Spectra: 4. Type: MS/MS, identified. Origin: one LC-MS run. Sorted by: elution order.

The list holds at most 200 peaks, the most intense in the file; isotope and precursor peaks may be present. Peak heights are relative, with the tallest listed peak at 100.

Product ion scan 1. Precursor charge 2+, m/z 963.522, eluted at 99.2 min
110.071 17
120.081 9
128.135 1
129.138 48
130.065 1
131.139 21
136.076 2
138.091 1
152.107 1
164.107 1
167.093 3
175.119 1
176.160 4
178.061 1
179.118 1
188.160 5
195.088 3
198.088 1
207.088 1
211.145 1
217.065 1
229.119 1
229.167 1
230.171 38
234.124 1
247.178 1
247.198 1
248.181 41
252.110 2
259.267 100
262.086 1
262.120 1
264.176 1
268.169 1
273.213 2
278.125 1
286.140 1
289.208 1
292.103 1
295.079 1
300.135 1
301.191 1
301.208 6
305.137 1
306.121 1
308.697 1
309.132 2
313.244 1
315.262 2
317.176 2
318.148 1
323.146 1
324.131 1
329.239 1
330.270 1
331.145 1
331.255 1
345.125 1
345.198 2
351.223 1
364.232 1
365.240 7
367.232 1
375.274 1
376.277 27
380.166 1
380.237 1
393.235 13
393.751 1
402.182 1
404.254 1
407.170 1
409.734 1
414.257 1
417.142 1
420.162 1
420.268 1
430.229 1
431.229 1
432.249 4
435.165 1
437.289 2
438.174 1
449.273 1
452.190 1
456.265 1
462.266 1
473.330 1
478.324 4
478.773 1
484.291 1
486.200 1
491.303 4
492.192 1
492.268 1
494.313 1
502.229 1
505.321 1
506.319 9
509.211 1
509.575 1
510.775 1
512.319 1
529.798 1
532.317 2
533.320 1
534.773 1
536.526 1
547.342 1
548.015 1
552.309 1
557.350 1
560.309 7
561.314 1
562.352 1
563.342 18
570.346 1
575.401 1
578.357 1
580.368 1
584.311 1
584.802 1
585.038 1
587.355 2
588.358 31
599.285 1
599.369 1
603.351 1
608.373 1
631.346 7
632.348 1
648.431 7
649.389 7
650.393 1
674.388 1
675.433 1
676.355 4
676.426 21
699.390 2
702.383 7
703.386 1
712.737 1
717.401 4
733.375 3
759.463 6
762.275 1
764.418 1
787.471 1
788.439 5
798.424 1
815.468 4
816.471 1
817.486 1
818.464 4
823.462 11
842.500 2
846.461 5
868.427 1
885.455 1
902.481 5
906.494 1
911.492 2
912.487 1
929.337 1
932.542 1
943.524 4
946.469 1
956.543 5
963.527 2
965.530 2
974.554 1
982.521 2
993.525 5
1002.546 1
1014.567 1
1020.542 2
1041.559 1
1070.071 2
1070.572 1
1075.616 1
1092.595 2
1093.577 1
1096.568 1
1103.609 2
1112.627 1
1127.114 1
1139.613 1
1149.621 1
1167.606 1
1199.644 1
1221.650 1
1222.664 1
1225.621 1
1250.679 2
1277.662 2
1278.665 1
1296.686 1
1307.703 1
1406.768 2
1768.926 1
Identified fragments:
y1	376.277
y2	562.352
y3	649.389
y4	764.418
y5	911.492
y6	982.521
b1	301.208
b2	432.249
b3	560.309
b4	631.346
b5	702.383
b6	815.468
b7	943.524
b8	1014.567
a1	273.213
a2	404.254
a3	532.317
a4	603.351
a5	674.388
a6	787.471
Imm-F	120.081
cleaved tag	230.171
reporter	128.135
reporter	129.138
reporter	131.139
a3 isotope	533.320
b3 isotope	561.314
b4 isotope	632.348
y3 isotope	650.393
b5 isotope	703.386
b6 isotope	816.471
y5 isotope	912.487
First choice: (tmt)-AMQAALQAFDSWK(tmt) at M+1 [almost certain]
Calculated monoisotopic mass: 1924.0282 Da
Protein's organism: Bacillus subtilis

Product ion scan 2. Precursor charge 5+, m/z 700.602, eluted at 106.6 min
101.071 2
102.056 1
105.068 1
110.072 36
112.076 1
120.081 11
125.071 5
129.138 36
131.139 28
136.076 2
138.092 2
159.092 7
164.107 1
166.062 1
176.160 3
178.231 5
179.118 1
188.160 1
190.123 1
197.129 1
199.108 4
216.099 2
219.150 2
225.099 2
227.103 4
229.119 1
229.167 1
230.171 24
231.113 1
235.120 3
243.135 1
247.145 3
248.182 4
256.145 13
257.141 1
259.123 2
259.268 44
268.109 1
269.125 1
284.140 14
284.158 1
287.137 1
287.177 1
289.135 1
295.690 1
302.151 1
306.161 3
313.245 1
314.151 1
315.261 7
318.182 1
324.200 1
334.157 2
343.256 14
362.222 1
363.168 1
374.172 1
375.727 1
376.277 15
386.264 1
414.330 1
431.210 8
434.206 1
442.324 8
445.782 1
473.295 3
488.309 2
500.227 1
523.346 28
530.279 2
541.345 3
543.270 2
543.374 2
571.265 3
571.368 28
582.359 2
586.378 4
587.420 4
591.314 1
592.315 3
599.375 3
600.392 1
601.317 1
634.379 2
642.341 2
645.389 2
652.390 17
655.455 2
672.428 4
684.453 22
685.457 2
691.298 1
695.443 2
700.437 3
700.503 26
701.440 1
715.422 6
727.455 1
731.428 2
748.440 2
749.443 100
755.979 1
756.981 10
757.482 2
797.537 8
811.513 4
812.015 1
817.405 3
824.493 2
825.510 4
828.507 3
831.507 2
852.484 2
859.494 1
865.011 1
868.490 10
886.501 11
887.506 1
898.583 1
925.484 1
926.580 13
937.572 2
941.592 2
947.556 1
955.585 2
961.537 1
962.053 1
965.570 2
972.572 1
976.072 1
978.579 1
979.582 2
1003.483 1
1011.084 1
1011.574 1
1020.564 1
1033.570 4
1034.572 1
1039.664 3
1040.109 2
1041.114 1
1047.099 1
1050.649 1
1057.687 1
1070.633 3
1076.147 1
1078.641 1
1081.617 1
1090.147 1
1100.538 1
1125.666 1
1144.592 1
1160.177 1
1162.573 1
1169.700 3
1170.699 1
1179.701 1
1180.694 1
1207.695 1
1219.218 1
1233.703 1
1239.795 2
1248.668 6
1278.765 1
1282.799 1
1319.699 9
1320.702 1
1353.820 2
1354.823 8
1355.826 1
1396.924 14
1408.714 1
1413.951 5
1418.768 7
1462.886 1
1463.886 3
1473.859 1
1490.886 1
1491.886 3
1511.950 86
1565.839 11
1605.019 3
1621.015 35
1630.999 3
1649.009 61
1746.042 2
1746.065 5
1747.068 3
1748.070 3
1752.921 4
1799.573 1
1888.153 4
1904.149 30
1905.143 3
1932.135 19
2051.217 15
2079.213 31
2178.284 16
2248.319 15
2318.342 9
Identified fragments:
y1	376.277
y2	523.346
y3	652.390
y4	749.443
y5	886.501
y6	1033.570
y8	1248.668
y9	1319.699
y10	1418.768
y11	1565.839
b1	343.256
b2	442.324
b3	571.368
b4	684.453
b5	797.537
b6	926.580
b7	1039.664
b8	1396.924
b9	1511.950
b10	1649.009
b11	1746.065
b12	1932.135
b13	2079.213
b13^2	1040.109
b14	2178.284
y3-18	634.379
y3-17^2	318.182
y4-18	731.428
y5-18	868.490
b10-18	1630.999
b16-18	2318.342
a1	315.261
a2	414.330
a3	543.374
a6	898.583
a10	1621.015
a12	1904.149
a13	2051.217
internal PE-28	199.108
internal SQ	216.099
internal FV-28	219.150
internal PE	227.103
internal VE	229.119
internal HP	235.120
internal EI	243.135
internal FV	247.145
internal PW-28	256.145
internal ASQ-18	269.125
internal PW	284.140
internal ASQ	287.137
internal WF-28	306.161
internal WF	334.157
internal SQF	363.168
internal PEF	374.172
internal PWF	431.210
internal ASQF	434.206
internal K(tmt)D	473.295
internal SQFH	500.227
internal PWFV	530.279
internal LK(tmt)D	586.378
internal ELK(tmt)	600.392
internal PWFVA	601.317
internal ELK(tmt)D	715.422
Imm-Q	101.071
Imm-E	102.056
Imm-H	110.072
Imm-F	120.081
Imm-W	159.092
cleaved tag	230.171
reporter	129.138
reporter	131.139
b4 isotope	685.457
y5 isotope	887.506
y6 isotope	1034.572
y9 isotope	1320.702
b11 isotope	1747.068
b11 2nd isotope	1748.070
a12 isotope	1905.143
First choice: (tmt)-LVEIIELK(tmt)DHPWFVASQFHPEFK(tmt) at M+2 [almost certain]
Calculated monoisotopic mass: 3495.9527 Da
Protein's organism: Bacillus subtilis

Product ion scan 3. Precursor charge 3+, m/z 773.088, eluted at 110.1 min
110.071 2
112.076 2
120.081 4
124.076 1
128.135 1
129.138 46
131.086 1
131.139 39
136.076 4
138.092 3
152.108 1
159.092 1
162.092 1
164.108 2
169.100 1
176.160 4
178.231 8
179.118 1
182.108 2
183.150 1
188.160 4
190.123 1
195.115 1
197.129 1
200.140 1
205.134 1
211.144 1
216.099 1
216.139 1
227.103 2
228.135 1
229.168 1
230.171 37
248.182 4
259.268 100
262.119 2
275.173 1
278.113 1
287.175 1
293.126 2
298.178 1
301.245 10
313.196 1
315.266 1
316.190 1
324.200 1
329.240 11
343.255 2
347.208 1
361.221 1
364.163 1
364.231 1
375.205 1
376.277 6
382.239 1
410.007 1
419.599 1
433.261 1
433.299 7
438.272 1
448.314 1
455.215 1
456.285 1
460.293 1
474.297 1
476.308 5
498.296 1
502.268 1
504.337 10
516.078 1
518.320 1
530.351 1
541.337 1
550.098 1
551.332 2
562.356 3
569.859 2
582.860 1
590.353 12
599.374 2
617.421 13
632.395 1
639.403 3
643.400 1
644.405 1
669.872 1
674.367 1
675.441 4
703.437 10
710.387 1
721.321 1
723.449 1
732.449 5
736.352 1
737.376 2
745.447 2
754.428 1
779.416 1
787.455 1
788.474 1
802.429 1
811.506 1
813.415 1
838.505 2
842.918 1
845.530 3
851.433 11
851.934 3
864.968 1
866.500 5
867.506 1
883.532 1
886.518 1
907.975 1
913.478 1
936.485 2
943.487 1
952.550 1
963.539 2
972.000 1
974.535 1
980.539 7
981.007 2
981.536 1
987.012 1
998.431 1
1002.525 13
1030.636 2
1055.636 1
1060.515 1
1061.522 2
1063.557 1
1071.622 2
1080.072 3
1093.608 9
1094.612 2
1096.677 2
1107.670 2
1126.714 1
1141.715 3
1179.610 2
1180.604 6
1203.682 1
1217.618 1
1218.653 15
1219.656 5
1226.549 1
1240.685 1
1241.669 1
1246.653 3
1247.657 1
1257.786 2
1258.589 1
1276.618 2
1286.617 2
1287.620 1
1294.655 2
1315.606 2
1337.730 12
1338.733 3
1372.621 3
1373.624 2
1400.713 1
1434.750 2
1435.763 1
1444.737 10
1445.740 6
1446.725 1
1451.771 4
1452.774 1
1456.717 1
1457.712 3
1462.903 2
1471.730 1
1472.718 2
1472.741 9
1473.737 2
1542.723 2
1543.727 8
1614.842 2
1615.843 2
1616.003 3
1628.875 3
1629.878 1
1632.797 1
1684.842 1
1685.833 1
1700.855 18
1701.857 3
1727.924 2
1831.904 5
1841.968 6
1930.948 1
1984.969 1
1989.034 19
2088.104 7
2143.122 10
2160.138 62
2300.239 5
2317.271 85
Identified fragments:
y1	376.277
y2	433.299
y3	504.337
y4	617.421
y5	732.449
y6	845.530
y8	1093.608
y9	1240.685
y10	1337.730
y11	1451.771
y12	1614.842
y13	1727.924
y14	1841.968
y15	1989.034
b1	329.240
b2	476.308
b3	590.353
b4	703.437
b5	866.500
b6	980.539
b10	1472.741
b12	1700.855
y11-17	1434.750
a1	301.245
a2	448.314
a3	562.356
a4	675.441
a5	838.505
a6	952.550
parent	2317.271
internal FNL	375.205
internal PFPE(na)ID	721.321
Imm-F	120.081
Imm-Y	136.076
cleaved tag	230.171
reporter	128.135
reporter	129.138
reporter	131.139
b5 isotope	867.506
b6 isotope	981.536
y8 isotope	1094.612
y10 isotope	1338.733
y11-17 isotope	1435.763
y11 isotope	1452.774
b10 isotope	1473.737
y12 isotope	1615.843
b12 isotope	1701.857
First choice: (tmt)-VFNLYNPFPEIDIAGK(tmt), carrying a sodium ion in place of a proton (+21.982 Da) at an undetermined site [highly likely]
Protein's organism: Bacillus subtilis

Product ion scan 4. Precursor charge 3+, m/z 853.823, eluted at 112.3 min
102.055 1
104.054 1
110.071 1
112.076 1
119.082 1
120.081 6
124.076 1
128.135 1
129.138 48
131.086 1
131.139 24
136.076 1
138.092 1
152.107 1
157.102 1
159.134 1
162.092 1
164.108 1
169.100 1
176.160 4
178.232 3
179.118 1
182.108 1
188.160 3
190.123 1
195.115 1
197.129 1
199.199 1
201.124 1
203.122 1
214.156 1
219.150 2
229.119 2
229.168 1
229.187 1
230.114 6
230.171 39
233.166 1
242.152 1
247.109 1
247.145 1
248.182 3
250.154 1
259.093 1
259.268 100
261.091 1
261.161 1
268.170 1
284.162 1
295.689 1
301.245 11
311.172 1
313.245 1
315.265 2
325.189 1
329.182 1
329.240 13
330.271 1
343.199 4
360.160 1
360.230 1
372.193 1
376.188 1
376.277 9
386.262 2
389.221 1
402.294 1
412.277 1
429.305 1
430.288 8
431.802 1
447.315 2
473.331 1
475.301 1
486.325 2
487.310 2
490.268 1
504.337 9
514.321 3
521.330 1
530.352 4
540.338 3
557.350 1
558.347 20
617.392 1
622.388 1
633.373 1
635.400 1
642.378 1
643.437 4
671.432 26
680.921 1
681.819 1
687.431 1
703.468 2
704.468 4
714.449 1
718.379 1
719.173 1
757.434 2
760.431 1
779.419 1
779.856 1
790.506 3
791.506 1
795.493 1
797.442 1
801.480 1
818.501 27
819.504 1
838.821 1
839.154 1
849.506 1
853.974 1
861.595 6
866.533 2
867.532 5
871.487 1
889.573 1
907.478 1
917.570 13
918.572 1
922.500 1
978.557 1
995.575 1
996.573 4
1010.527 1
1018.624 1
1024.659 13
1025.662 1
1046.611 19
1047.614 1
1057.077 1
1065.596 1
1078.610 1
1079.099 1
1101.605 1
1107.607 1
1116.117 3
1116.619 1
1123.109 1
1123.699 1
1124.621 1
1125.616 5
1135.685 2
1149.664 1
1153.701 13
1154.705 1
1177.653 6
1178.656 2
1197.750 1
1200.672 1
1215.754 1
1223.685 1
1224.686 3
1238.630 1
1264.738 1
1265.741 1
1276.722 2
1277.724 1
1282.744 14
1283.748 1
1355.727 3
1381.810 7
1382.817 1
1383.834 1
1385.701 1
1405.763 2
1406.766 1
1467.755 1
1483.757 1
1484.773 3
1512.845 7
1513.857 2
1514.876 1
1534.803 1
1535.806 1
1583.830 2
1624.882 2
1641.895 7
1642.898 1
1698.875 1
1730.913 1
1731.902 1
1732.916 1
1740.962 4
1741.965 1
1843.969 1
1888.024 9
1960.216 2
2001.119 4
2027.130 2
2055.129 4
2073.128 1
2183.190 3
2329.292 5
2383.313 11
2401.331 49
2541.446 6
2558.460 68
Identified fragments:
y1	376.277
y2	504.337
y3	861.595
y4	1024.659
y5	1153.701
y6	1282.744
y7	1381.810
y8	1512.845
y9	1641.895
y10	1740.962
y11	1888.024
y12	2001.119
b1	329.240
b2	430.288
b3	558.347
b4	671.432
b5	818.501
b6	917.570
b7	1046.611
b8	1177.653
b9	1276.722
b10	1405.763
b11	1534.803
b13	2055.129
b14	2183.190
y2-18	486.325
y2-17	487.310
y5-18	1135.685
y6-18	1264.738
y9-17	1624.882
b2-18	412.277
b3-18	540.338
b5-17	801.480
a1	301.245
a2	402.294
a3	530.352
a4	643.437
a5	790.506
a6	889.573
a8	1149.664
a13	2027.130
parent	2558.460
internal VE-28	201.124
internal QL-28	214.156
internal FV-28	219.150
internal VE	229.119
internal TQ	230.114
internal LF-28	233.166
internal QL	242.152
internal FV	247.145
internal EE	259.093
internal EM	261.091
internal LF	261.161
internal TQL-18	325.189
internal TQL	343.199
internal VEM	360.160
internal LFV	360.230
internal FVE	376.188
internal QLF	389.221
internal TQLF	490.268
internal YK(tmt)	521.330
internal EEYK(tmt)	779.419
Imm-E	102.055
Imm-M	104.054
Imm-F	120.081
Imm-Y	136.076
cleaved tag	230.171
reporter	128.135
reporter	129.138
reporter	131.139
a5 isotope	791.506
b5 isotope	819.504
b6 isotope	918.572
y4 isotope	1025.662
b7 isotope	1047.614
y5 isotope	1154.705
b8 isotope	1178.656
y6-18 isotope	1265.741
b9 isotope	1277.724
y6 isotope	1283.748
y7 isotope	1382.817
b10 isotope	1406.766
y8 isotope	1513.857
b11 isotope	1535.806
y9 isotope	1642.898
y10 isotope	1741.965
First choice: (tmt)-VTQLFVEMVEEYK(tmt)QK(tmt) at M+1 [almost certain]
Calculated monoisotopic mass: 2557.4434 Da
Protein's organism: Bacillus subtilis

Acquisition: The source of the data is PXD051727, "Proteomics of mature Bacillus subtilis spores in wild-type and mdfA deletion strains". Sample from Bacillus subtilis PY79. Experimental condition: strain: PY79; material: mature spores; extract: high pH reversed-phase peptide fraction; fraction: 7. Protein cleavage by trypsin. Acquired on Orbitrap Fusion.